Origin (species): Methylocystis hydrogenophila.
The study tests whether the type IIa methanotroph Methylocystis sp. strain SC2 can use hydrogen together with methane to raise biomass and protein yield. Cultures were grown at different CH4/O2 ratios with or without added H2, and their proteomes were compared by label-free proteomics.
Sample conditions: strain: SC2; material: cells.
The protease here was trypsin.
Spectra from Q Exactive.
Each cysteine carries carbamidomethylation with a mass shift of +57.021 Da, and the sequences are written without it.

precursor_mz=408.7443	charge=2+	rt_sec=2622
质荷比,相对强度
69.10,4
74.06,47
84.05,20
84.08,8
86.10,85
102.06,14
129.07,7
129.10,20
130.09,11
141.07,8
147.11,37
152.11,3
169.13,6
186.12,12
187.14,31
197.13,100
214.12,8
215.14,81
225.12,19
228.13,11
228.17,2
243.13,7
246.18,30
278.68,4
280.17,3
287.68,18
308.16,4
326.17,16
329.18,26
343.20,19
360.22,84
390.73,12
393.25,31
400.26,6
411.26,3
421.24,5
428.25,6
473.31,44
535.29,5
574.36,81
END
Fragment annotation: 74.06 [imm(T)] | 84.05 [imm(E-H2O)] | 84.08 [imm(K-NH3)] | 86.10 [imm(L/I)] | 102.06 [a1] | 129.10 [y1-H2O] | 130.09 [y1-NH3] | 147.11 [y1] | 186.12 [internal NV-CO] | 214.12 [internal NV] | 215.14 [a2] | 225.12 [b2-H2O] | 228.13 [internal IN] | 228.17 [y2-H2O] | 243.13 [b2] | 246.18 [y2] | 278.68 [y5-H2O^2] | 287.68 [y5^2] | 326.17 [b3-H2O] | 329.18 [internal TIN] | 343.20 [y3-NH3] | 360.22 [y3] | 428.25 [internal TINV] | 473.31 [y4] | 574.36 [y5]
What it could be:
- ELTINVK	almost certain, 99%
Formula: C36H65N9O12
Monoisotopic mass: 815.4753 Da
Precursor mass error: -1.5 ppm
Bond coverage: 5 of 6
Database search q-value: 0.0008
Precursor neutral mass: 815.474 Da
Order not fixed by the main ion series: E1-L2